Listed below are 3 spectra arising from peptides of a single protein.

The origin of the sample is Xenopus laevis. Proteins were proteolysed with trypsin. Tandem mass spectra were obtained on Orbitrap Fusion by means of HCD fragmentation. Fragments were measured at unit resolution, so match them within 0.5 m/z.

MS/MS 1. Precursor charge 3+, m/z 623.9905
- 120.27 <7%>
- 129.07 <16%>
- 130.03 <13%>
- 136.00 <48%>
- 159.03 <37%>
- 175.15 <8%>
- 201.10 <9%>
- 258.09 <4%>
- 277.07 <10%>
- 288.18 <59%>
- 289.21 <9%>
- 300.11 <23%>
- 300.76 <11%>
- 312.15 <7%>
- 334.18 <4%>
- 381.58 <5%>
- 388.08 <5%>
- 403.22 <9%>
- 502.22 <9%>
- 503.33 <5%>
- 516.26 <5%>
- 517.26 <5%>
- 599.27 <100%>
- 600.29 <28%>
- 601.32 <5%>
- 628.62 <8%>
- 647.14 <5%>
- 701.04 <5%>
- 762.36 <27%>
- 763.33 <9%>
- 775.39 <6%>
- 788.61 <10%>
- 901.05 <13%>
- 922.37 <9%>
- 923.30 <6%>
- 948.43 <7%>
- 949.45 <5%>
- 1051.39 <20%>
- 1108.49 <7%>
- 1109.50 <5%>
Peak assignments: y1 +R 175.15, y2 +L 288.18, y3 +D 403.22, y4 +V 502.22, y5 +P 599.27, y5 2+ 300.11, y6 +Y 762.36, y6 2+ 381.58, y7 +W 948.43, b6 775.39, b6 2+ 388.08, b7 +F 922.37, b8 +W 1108.49, Imm-Y 136.00, Imm-W 159.03, y5 isotope 600.29, y6 isotope 763.33, b7 isotope 923.30, y7 isotope 949.45, b8 isotope 1109.50
First choice: LKQEFEFWYPVDLR 99%

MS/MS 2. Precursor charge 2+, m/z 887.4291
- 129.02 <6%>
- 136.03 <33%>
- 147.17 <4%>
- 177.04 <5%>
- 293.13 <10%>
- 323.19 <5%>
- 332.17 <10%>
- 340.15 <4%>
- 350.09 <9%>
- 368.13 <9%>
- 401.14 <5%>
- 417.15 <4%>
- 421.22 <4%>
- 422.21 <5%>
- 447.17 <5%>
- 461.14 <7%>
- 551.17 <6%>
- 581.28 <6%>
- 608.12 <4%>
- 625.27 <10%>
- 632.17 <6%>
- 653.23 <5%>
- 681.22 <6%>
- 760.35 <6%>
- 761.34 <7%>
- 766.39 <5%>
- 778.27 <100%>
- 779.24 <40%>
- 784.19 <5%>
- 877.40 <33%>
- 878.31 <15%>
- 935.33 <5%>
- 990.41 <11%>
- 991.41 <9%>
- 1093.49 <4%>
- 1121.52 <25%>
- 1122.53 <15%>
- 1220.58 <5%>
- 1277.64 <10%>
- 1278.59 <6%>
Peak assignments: y1 +K 147.17, y3 +GQ 332.17, y4 +E 461.14, y6 +GY 681.22, y7 +P 778.27, y8 +V 877.40, y9 +I 990.41, y10 +M 1121.52, y11 +V 1220.58, y12 +G 1277.64, b3 +GFY 368.13, b6 +EGV 653.23, b7 +M 784.19, b10 +IVP 1093.49, y1-H2O 129.02, y7-H2O 760.35, y7-NH3 761.34, b3-H2O 350.09, b7-H2O 766.39, a2 177.04, a3 340.15, a6 625.27, Imm-Y 136.03, y7 isotope 779.24, y10 isotope 1122.53, y12 isotope 1278.59
First choice: GFYEGVMIVPGYEGQK 99%

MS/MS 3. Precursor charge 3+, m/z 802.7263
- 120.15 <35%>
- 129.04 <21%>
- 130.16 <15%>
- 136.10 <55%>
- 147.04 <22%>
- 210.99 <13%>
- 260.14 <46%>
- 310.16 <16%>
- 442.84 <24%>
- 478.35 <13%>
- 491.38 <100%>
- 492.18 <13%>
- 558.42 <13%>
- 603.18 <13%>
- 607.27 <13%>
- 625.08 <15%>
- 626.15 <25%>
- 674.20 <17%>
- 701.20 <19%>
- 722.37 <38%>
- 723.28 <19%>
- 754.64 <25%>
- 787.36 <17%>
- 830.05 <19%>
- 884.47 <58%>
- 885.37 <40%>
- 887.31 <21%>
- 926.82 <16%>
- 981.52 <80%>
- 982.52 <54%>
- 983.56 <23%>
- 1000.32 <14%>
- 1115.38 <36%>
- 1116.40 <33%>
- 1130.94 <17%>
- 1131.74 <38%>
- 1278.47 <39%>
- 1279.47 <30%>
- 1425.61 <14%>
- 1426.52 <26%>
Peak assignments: y1 +K 147.04, y2 +L 260.14, y5 +VED 603.18, y6 +A 674.20, y7 +L 787.36, y8 +P 884.47, y8 2+ 442.84, y9 +P 981.52, y9 2+ 491.38, b6 701.20, b7 +W 887.31, b8 +L 1000.32, b9 +D 1115.38, b9 2+ 558.42, b10 +Y 1278.47, b11 +F 1425.61, b19 2+ 1130.94, y1-H2O 129.04, Imm-F 120.15, Imm-Y 136.10, y8 isotope 885.37, y9 isotope 982.52, b10 isotope 1279.47
First choice: FSEAEHWLDYFPPLAVEDLK 99%

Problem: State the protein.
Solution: Leucine--tRNA ligase, cytoplasmic (lars1.L, Q6AX83).

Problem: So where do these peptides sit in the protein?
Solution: FSEAEHWLDYFPPLAVEDLK (176-195), GFYEGVMIVPGYEGQK (473-488), LKQEFEFWYPVDLR (660-673).

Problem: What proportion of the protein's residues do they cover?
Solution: The sequence coverage is 50 of 1178 residues, equal to 4%.